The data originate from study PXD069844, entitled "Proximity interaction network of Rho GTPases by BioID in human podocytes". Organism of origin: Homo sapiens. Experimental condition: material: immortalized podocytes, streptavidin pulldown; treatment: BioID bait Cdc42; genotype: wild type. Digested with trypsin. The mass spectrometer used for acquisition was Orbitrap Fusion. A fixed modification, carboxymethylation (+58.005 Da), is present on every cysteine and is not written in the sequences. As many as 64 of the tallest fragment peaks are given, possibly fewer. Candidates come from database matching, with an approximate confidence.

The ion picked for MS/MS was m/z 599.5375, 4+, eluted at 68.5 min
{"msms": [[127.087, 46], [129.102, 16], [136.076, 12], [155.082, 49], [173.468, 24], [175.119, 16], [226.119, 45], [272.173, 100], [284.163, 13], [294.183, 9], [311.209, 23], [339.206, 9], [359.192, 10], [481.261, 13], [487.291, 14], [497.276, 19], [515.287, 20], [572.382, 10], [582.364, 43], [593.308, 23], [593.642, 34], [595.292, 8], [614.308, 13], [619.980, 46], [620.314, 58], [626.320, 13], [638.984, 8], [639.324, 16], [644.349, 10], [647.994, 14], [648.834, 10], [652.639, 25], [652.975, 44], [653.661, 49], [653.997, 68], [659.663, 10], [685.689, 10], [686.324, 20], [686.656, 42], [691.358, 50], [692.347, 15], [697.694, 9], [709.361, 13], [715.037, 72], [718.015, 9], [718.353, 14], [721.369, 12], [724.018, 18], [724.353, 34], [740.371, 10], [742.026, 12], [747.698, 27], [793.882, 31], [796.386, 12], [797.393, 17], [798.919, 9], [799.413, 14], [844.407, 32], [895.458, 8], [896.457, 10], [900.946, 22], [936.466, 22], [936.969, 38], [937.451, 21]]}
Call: GPALTPIRDEEWGGHSPRS[Phospho]PR, 25%; GPALT[Phospho]PIRDEEWGGHSPRSPR, 10%; GPALTPIRDEEWGGHS[Phospho]PRSPR, 5%
The fragments leave the site open.
Neutral mass: 2394.121 Da
Peak annotations (first sequence):
ion	m/z
y(1)	175.12
y(2)	272.17
y(16)³⁺	652.64
y(17)³⁺	686.32
y(18)³⁺	724.02
y(19)³⁺	747.70
b(2)	155.08
b(3)	226.12
b(4)	339.21
b(14)²⁺	740.37
b(17)²⁺	900.95
a(2)	127.09
a(4)	311.21
prec-NH3⁴⁺	595.29
y(16)³⁺+i	652.98
y(17)³⁺+i	686.66
y(18)³⁺+i	724.35